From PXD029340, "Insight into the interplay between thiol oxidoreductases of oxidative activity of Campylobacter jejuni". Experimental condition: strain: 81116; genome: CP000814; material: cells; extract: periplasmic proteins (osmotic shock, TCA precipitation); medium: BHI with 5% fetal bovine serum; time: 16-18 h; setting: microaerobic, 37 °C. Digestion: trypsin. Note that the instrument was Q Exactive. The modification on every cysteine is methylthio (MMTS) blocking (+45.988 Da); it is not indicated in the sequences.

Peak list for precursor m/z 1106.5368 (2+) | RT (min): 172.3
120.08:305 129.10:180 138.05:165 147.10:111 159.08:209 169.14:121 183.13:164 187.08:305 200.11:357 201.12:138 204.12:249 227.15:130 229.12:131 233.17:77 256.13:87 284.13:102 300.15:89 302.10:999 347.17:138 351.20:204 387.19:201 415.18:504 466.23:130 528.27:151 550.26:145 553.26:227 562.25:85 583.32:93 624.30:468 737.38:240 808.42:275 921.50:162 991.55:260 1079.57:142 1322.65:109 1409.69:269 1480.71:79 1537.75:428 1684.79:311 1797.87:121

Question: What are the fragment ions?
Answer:
Imm-F 120.08
internal DI 229.12
internal ADI 300.15
b3 302.10
y3 351.20
a4 387.19
b4 415.18
y4 466.23
b5 528.27
y5 553.26
y6 624.30
y7 737.38
y8 808.42
y9 921.50
y11 1079.57
y13 1322.65
y14 1409.69
y15 1480.71
y16 1537.75

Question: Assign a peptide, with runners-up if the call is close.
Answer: DADILFGASDQSALAIASDFGK - confident, 99%

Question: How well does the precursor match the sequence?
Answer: Theoretical m/z = 1106.5420, thus error = -4.7 ppm.